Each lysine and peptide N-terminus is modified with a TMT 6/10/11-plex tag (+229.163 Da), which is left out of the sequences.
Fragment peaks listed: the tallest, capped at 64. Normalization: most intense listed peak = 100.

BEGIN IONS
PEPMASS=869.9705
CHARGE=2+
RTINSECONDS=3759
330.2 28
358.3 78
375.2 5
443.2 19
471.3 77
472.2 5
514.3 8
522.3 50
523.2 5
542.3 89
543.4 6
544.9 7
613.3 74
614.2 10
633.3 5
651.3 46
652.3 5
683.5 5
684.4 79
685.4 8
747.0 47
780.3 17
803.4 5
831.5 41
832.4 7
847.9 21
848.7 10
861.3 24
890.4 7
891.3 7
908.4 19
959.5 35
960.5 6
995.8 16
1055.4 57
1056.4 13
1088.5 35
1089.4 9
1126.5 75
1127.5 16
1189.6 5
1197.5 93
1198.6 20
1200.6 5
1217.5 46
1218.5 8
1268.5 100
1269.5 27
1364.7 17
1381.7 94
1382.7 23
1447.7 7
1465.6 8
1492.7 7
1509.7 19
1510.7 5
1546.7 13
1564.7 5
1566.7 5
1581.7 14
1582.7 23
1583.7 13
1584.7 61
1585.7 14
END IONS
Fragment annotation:
- y3, 375.2
- y4, 522.3
- y5, 651.3
- y6, 780.3
- y7, 908.4
- y8, 1055.4
- y9, 1126.5
- y10, 1197.5
- y11, 1268.5
- y12, 1381.7
- b1, 358.3
- b2, 471.3
- b3, 542.3
- b4, 613.3
- b5, 684.4
- b6, 831.5
- b7, 959.5
- b8, 1088.5
- b9, 1217.5
- b10, 1364.7
- b11, 1465.6
- b12, 1564.7
- y5-H2O, 633.3
- y7-H2O, 890.4
- y7-NH3, 891.3
- b9-NH3, 1200.6
- b11-H2O, 1447.7
- b12-H2O, 1546.7
- a1, 330.2
- a2, 443.2
- a3, 514.3
- a6, 803.4
- a9, 1189.6
- b2 M+1, 472.2
- y4 M+1, 523.2
- b3 M+1, 543.4
- b4 M+1, 614.2
- y5 M+1, 652.3
- b5 M+1, 685.4
- b6 M+1, 832.4
- b7 M+1, 960.5
- y8 M+1, 1056.4
- b8 M+1, 1089.4
- y9 M+1, 1127.5
- y10 M+1, 1198.6
- b9 M+1, 1218.5
- y11 M+1, 1269.5
- y12 M+1, 1382.7
Best hit: QLAAAFQEEFTVR
Confidence: very strong
Lower-ranked matches: none
Mods: only the fixed ones
Formula: C76[13C]4H124N19[15N]O23
Theoretical neutral mass: 1737.9253 Da
Explained intensity: 83%
Neutral mass: 1737.926 Da
Stretches of unproven order: none

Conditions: The sample material stems from Homo sapiens. Sample details: strain: HEK293T; material: cells; extract: streptavidin pull-down of biotinylated proteins; mixed conditions: BioID2 alone, BioID2-polyGP, -polyGA, -polyPA, -polyGR, -polyPR, pools. Proteolysis was carried out with trypsin. Fragmentation: CID; instrument: Orbitrap Fusion Lumos. Fragments were measured at unit resolution, so match them within 0.5 m/z.